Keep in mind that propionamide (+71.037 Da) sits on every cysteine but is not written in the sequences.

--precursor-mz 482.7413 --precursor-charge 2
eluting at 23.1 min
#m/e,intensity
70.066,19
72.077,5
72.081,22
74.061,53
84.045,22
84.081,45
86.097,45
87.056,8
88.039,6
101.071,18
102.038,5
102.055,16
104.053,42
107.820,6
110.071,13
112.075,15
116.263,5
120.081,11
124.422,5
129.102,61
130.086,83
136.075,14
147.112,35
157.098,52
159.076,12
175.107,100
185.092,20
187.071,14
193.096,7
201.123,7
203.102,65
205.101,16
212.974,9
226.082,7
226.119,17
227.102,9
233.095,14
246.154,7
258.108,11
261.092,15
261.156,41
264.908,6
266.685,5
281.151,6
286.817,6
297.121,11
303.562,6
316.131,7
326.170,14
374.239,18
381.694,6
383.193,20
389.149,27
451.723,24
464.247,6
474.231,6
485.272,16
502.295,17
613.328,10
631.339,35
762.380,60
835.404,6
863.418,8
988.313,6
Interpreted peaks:
147.112 y1
261.156 y2
762.380 y6
381.694 y6²⁺
203.102 b2
129.102 y1-H2O
130.086 y1-NH3
185.092 b2-H2O
74.061 a1
175.107 a2
474.231 p-NH3²⁺
258.108 int. QE
84.045 immonium E-H2O
84.081 immonium K-NH3
86.097 immonium L/I
87.056 immonium N
101.071 immonium Q
102.055 immonium E
104.053 immonium M
ID: TTQEIMNK
Match probability: 0.90
Mods: none
Formula: C39H69N11O15S
Error: -1.5 ppm
Source protein: ATP binding cassette subfamily A member 9 (ABCA9, F1MYN4)
Residues: 101-108
Species: Bos taurus

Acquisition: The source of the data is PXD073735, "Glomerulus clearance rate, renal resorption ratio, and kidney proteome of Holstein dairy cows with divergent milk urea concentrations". The sample under study is from Bos taurus. Sample details: strain: German Holstein; material: kidney cortex and medulla; medium: total mixed ration, 15% crude protein. Digestion: trypsin. Data were collected on Q Exactive HF.